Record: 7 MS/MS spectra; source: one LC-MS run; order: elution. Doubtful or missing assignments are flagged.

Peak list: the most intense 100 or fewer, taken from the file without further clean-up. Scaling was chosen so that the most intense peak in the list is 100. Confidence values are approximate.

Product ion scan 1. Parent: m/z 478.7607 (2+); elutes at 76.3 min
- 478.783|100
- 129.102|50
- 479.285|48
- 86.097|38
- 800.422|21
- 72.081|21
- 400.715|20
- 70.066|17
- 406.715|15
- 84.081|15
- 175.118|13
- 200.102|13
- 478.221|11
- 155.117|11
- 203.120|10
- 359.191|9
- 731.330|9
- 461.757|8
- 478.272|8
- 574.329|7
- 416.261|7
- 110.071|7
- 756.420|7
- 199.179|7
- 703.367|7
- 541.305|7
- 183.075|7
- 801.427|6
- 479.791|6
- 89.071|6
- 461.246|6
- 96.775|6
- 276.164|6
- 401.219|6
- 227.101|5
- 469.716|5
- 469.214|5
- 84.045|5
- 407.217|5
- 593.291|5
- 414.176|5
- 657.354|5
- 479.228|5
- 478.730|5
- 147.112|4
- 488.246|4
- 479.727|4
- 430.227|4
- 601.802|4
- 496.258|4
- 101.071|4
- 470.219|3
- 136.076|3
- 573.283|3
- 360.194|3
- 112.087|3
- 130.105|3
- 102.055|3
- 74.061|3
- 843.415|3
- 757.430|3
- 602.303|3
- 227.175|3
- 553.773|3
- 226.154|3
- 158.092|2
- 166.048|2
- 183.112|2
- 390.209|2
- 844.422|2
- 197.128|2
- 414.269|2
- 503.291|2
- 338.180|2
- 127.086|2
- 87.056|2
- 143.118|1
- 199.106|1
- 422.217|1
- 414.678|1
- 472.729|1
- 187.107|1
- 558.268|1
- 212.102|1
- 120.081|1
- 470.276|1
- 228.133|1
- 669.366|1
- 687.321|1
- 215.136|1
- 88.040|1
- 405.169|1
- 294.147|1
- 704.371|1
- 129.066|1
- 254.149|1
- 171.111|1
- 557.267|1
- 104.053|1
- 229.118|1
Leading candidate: AQVNLAPDK at M+1
Probability: 70%
Alternatives: other 30%
Precursor neutral mass: 955.507 Da (M+1 peak)
Labelled peaks: 70.066 is imm P; 72.081 is imm V; 84.045 is imm Q-NH3; 84.081 is imm K-NH3; 86.097 is imm L/I; 87.056 is imm N; 88.040 is imm D; 101.071 is imm Q; 129.102 is y(1)-H2O; 130.105 is y(1)-H2O iso1; 147.112 is y(1); 183.075 is b(2)-NH3; 200.102 is b(2); 359.191 is y(3); 360.194 is y(3) iso1; 430.227 is y(4); 657.354 is y(6); 756.420 is y(7); 757.430 is y(7) iso1

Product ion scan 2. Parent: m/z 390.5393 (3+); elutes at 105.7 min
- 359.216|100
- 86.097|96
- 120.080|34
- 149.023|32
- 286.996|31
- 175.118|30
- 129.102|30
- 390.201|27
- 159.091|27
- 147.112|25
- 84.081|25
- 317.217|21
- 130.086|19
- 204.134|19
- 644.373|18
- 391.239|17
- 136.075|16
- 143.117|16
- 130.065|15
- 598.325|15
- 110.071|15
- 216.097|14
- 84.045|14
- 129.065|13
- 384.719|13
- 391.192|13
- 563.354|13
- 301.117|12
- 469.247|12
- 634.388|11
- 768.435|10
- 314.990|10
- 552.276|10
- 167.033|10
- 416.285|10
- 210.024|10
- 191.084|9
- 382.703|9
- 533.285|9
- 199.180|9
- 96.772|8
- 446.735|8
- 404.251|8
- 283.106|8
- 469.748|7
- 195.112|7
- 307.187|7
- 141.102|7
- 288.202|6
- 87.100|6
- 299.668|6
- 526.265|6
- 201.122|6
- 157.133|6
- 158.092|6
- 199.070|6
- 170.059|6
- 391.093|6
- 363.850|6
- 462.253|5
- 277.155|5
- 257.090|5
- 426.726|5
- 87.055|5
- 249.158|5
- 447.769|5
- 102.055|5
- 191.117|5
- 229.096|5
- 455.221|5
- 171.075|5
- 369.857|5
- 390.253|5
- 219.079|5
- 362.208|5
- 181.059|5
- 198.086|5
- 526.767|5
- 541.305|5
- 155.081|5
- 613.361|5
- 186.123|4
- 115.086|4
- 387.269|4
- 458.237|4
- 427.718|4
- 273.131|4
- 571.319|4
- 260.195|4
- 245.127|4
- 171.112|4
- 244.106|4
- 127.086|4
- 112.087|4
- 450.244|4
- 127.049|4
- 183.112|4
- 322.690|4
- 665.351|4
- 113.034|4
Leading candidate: TNWGIGH[Carbamidomethyl]SIK
Probability: 50%
Alternatives: other 50%
Precursor neutral mass: 1168.596 Da
Labelled peaks: 84.081 is imm K-NH3; 86.097 is imm L/I; 87.055 is imm N; 87.100 is imm L/I iso1; 110.071 is imm H; 129.102 is y(1)-H2O; 130.086 is y(1)-NH3; 147.112 is y(1); 159.091 is imm W; 198.086 is b(2)-H2O; 199.070 is b(2)-NH3; 216.097 is b(2); 260.195 is y(2); 299.668 is y(5)^2; 384.719 is y(7)^2; 469.247 is y(8)-NH3^2; 469.748 is y(8)-NH3^2 iso1; 526.265 is y(9)-NH3^2; 526.767 is y(9)-NH3^2 iso1; 541.305 is y(4); 598.325 is y(5); 768.435 is y(7)

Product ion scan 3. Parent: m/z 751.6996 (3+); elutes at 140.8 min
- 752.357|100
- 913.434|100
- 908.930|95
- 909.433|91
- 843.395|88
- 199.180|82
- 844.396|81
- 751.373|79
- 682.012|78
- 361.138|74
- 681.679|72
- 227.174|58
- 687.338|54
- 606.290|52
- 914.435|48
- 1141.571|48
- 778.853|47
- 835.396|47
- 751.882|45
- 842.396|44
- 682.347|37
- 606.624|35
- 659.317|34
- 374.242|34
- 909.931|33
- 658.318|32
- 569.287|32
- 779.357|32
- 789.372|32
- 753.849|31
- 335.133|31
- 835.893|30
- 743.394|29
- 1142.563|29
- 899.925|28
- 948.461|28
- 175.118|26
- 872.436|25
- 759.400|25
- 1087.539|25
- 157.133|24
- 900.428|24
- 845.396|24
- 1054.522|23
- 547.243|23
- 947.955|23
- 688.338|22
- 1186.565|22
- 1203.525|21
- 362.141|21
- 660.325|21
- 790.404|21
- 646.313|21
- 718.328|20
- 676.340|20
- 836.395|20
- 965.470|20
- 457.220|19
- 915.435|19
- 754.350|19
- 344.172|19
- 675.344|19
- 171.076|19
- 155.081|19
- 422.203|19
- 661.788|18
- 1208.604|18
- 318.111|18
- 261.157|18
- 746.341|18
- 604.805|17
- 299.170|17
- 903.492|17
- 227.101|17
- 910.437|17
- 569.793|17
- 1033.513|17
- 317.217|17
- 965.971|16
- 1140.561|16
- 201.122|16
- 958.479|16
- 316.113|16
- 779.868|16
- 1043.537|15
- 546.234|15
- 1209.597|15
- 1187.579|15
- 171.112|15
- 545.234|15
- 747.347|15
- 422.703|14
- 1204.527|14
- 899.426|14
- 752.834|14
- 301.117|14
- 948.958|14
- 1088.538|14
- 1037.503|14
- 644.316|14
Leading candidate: NPQVHYIGVEAMPEPAADASR at M+1
Probability: 45%
Alternatives: other 55%
Precursor neutral mass: 2252.077 Da (M+1 peak)
Labelled peaks: 175.118 is y(1); 344.172 is y(7)^2; 422.203 is b(4)-NH3; 457.220 is y(9)^2; 569.287 is b(10)^2; 569.793 is b(10)^2 iso1; 604.805 is b(11)^2; 687.338 is y(7); 688.338 is y(7) iso1; 913.434 is y(9); 914.435 is y(9) iso1; 915.435 is y(9) iso2; 947.955 is y(18)-H2O^2; 948.461 is y(18)-H2O^2 iso1; 948.958 is y(18)-H2O^2 iso2; 1208.604 is b(11); 1209.597 is b(11) iso1

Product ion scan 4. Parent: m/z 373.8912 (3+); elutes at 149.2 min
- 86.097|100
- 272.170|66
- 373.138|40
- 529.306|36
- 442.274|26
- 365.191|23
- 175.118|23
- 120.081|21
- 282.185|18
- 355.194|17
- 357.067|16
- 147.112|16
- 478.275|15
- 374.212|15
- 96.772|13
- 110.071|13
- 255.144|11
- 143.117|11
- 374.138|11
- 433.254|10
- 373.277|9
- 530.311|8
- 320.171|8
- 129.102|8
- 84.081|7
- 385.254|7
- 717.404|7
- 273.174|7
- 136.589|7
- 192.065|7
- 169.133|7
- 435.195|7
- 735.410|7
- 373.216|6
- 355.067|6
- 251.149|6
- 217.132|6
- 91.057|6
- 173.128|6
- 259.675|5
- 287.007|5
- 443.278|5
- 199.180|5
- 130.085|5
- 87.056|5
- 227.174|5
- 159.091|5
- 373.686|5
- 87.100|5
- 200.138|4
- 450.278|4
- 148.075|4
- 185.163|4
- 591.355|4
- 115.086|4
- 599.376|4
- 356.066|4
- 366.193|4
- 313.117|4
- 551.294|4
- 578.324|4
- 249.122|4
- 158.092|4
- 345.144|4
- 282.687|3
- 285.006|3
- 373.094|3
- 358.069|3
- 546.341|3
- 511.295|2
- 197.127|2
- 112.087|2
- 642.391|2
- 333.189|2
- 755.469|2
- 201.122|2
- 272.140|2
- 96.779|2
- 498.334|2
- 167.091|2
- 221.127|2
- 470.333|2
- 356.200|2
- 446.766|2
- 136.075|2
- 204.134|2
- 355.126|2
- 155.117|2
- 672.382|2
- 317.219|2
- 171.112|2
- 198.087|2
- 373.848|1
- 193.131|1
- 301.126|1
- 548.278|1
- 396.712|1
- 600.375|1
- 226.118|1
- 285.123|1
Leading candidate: [Carbamidomethyl]-GLHLLSGLPR
Probability: 65%
Alternatives: GLH[Carbamidomethyl]LLSGLPR 10%; other 25%
Precursor neutral mass: 1118.652 Da
Labelled peaks (best match): 86.097 is imm L/I; 87.056 is a(1); 87.100 is imm L/I iso1; 110.071 is imm H; 112.087 is imm R-NH3; 136.589 is y(2)^2; 143.117 is int. GL-CO; 158.092 is y(1)-NH3; 171.112 is int. GL; 173.128 is int. LS-CO; 175.118 is y(1); 193.131 is y(3)^2; 199.180 is int. LL-CO; 200.138 is a(2); 201.122 is int. LS; 227.174 is int. LL; 251.149 is int. LH; 255.144 is y(2)-NH3; 272.170 is y(2); 273.174 is y(2) iso1; 355.194 is int. SGLP; 356.200 is int. SGLP iso1; 365.191 is b(3); 366.193 is b(3) iso1; 385.254 is y(3); 442.274 is y(4); 443.278 is y(4) iso1; 446.766 is y(8)^2; 450.278 is a(4); 478.275 is b(4); 511.295 is y(5)-H2O; 529.306 is y(5); 530.311 is y(5) iso1; 591.355 is b(5); 642.391 is y(6); 717.404 is b(7)-H2O; 735.410 is b(7); 755.469 is y(7)

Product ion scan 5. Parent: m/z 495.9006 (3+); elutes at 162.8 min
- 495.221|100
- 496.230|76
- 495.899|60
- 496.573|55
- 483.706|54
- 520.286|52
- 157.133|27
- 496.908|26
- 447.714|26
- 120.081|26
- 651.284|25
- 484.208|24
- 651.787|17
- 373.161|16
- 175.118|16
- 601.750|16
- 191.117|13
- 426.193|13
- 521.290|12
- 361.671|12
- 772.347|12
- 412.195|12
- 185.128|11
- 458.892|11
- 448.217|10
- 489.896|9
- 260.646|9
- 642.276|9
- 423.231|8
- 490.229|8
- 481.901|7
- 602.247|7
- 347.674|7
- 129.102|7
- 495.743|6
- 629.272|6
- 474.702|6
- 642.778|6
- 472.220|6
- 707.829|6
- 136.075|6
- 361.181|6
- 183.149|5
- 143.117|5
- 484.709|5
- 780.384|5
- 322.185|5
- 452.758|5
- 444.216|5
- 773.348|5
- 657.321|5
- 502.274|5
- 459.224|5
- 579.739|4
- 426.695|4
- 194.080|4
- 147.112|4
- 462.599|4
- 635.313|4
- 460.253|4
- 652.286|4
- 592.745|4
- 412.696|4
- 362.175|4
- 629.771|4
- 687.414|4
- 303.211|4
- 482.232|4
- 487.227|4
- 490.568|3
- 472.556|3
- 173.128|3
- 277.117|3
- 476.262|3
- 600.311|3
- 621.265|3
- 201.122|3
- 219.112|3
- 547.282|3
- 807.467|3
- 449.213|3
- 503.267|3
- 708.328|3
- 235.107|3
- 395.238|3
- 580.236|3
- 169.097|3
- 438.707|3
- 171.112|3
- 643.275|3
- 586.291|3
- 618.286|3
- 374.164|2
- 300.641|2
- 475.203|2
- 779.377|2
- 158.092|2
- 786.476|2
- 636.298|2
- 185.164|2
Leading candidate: ALVSLAEEDPTFR + a calcium ion in place of two protons (+37.947 Da) (site open)
Probability: 90%
Precursor neutral mass: 1484.680 Da
Labelled peaks: 120.081 is imm F; 157.133 is a(2); 158.092 is y(1)-NH3; 175.118 is y(1); 185.128 is b(2); 260.646 is y(4)^2; 322.185 is y(2); 423.231 is y(3); 472.220 is y(12)^3; 472.556 is y(12)^3 iso1; 489.896 is precursor-H2O^3; 490.229 is precursor-H2O^3 iso1; 490.568 is precursor-H2O^3 iso2; 495.899 is precursor^3; 496.230 is precursor^3 iso1; 502.274 is y(4)-H2O; 520.286 is y(4); 521.290 is y(4) iso1; 592.745 is y(10)-H2O^2; 601.750 is y(10)^2; 602.247 is y(10)^2 iso1; 618.286 is y(5)-NH3; 635.313 is y(5); 642.276 is y(11)-H2O^2; 642.778 is y(11)-H2O^2 iso1; 643.275 is y(11)-H2O^2 iso2; 651.284 is y(11)^2; 651.787 is y(11)^2 iso1; 652.286 is y(11)^2 iso2; 707.829 is y(12)^2; 708.328 is y(12)^2 iso1

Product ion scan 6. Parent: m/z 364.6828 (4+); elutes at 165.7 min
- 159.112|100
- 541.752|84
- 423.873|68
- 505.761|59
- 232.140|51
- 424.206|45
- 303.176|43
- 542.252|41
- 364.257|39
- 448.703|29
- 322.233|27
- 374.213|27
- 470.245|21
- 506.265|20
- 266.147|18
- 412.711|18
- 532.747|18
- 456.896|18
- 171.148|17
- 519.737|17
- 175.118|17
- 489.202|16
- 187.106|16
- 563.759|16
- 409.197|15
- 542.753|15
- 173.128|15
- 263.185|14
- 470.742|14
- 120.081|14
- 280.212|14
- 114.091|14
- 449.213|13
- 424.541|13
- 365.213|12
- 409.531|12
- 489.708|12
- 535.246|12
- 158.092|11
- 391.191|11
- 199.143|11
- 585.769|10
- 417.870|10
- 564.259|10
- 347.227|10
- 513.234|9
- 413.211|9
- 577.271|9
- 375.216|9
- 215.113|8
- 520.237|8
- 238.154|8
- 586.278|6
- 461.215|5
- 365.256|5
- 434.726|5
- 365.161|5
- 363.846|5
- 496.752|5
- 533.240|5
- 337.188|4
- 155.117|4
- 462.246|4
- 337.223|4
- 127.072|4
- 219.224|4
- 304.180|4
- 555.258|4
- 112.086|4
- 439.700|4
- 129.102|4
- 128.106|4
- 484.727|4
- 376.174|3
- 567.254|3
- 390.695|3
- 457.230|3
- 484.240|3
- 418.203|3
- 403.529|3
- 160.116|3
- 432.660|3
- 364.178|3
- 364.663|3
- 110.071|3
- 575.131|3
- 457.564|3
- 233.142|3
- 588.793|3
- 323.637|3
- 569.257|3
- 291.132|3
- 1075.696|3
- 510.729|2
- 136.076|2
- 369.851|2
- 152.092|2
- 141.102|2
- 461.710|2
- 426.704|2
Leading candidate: SVVTTVVTAADAAGR, carrying a calcium ion in place of two protons (+37.947 Da) at an undetermined site
Probability: 90%
Precursor neutral mass: 1454.702 Da
Labelled peaks: 112.086 is imm R-NH3; 152.092 is y(3)^2; 158.092 is y(1)-NH3; 159.112 is a(2); 160.116 is a(2) iso1; 175.118 is y(1); 187.106 is b(2); 215.113 is y(2)-NH3; 232.140 is y(2); 233.142 is y(2) iso1; 303.176 is y(3); 304.180 is y(3) iso1; 374.213 is y(4); 375.216 is y(4) iso1; 484.727 is y(10)^2; 535.246 is y(11)^2; 585.769 is y(12)^2

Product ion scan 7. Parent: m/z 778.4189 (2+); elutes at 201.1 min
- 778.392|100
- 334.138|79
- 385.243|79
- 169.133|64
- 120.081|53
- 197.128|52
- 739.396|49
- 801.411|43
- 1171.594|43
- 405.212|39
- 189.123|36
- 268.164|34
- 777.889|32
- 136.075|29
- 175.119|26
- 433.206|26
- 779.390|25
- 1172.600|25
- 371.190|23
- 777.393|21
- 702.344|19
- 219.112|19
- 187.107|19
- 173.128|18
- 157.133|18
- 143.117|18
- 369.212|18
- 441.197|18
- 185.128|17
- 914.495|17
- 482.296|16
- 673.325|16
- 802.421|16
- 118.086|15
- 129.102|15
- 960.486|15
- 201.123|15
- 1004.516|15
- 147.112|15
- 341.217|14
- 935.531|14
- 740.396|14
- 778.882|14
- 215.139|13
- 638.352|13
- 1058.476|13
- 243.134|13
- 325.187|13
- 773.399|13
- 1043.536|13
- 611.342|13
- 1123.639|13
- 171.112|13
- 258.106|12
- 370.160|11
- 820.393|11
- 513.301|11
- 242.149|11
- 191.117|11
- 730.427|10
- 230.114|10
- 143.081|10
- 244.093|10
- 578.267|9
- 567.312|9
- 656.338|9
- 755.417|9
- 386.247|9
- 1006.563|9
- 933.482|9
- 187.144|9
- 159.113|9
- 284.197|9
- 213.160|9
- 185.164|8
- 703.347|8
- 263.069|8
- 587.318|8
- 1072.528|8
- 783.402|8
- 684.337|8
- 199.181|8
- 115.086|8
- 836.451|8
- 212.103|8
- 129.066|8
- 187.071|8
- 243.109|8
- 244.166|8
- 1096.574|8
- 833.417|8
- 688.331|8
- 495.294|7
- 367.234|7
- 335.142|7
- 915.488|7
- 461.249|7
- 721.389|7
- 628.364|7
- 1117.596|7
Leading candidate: FADVPTGIIEQPVAV
Probability: 99%
Mods: none
Precursor mass error: -3.9 ppm
Matched intensity: 40%
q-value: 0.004
Precursor neutral mass: 1554.823 Da
Labelled peaks: 118.086 is y(1); 120.081 is imm F; 171.112 is y(2)-H2O; 189.123 is y(2); 191.117 is a(2); 219.112 is b(2); 268.164 is int. PVA; 284.197 is int. GII; 325.187 is int. QPV; 334.138 is b(3); 335.142 is b(3) iso1; 367.234 is y(4)-H2O; 369.212 is int. PTGI; 371.190 is int. IEQ; 385.243 is y(4); 386.247 is y(4) iso1; 405.212 is a(4); 433.206 is b(4); 482.296 is int. PTGII; 513.301 is y(5); 611.342 is int. PTGIIE; 688.331 is b(7); 783.402 is b(8)-H2O; 801.411 is b(8); 802.421 is b(8) iso1; 914.495 is b(9); 1043.536 is b(10); 1123.639 is y(11); 1171.594 is b(11); 1172.600 is b(11) iso1

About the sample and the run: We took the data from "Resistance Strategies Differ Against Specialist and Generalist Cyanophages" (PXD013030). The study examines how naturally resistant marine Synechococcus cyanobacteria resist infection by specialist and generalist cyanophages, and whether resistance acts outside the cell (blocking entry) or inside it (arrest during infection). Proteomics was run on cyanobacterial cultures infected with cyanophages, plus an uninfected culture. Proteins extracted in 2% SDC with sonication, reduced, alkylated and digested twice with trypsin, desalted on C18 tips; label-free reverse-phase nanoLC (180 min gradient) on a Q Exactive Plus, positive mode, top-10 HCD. Sample details: organism: Synechococcus; treatment: cyanophage infection. Proteolysis was carried out with trypsin. Which fragmentation method? HCD.